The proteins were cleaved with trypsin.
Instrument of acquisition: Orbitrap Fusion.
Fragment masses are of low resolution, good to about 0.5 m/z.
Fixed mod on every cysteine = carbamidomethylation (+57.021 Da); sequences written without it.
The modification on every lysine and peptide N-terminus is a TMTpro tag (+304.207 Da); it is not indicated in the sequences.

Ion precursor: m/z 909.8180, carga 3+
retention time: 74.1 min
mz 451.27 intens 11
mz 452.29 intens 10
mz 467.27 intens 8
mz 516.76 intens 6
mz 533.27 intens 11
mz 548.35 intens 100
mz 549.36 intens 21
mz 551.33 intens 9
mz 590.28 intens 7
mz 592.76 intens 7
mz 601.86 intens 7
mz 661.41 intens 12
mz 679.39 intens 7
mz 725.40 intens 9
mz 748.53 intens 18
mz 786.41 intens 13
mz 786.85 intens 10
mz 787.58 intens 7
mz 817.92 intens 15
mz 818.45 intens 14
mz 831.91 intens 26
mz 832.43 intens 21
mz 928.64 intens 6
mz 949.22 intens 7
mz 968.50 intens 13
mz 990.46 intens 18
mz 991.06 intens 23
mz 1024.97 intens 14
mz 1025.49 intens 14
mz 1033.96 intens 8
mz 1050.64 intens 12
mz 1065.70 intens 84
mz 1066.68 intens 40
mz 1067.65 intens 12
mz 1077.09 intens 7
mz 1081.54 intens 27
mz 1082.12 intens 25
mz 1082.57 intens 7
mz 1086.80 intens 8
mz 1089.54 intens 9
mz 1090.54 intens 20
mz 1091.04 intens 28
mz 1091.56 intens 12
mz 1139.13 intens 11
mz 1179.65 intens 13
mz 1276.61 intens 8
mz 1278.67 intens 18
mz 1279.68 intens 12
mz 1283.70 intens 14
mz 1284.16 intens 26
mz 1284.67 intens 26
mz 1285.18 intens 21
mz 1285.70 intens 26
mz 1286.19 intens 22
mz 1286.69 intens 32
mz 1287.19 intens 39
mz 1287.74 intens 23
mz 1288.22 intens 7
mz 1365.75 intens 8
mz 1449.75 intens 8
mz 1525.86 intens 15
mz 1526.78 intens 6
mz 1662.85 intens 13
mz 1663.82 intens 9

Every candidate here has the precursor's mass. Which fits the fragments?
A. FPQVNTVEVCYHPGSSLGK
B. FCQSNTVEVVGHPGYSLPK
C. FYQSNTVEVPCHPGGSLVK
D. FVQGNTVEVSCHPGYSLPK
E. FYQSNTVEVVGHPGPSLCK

D, which is FVQGNTVEVSCHPGYSLPK. Per candidate, the matched b and y ions number 8 for A, 16 for B, 6 for C, 26 for D and 4 for E.

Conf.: high
Peak labels: 451.27: y1 | 533.27: y7 2+ or b2-H2O | 548.35: y2 | 549.36: y2 iso1 | 551.33: b2 | 601.86: y8 2+ | 661.41: y3 | 679.39: b3 | 725.40: y10 2+ | 748.53: y4 | 831.91: b12 2+ | 968.50: y6 | 990.46: b15 2+ | 1024.97: y16 2+ or b16-H2O 2+ | 1033.96: b16 2+ | 1050.64: b7 | 1065.70: y7 | 1066.68: y7 iso1 | 1081.54: b17-H2O 2+ | 1089.54: y17 2+ | 1091.04: b17 2+ | 1179.65: b8 | 1278.67: b9 | 1279.68: b9 iso1 | 1365.75: b10 | 1449.75: y10 | 1525.86: b11 | 1526.78: b11 iso1 | 1662.85: b12 | 1663.82: b12 iso1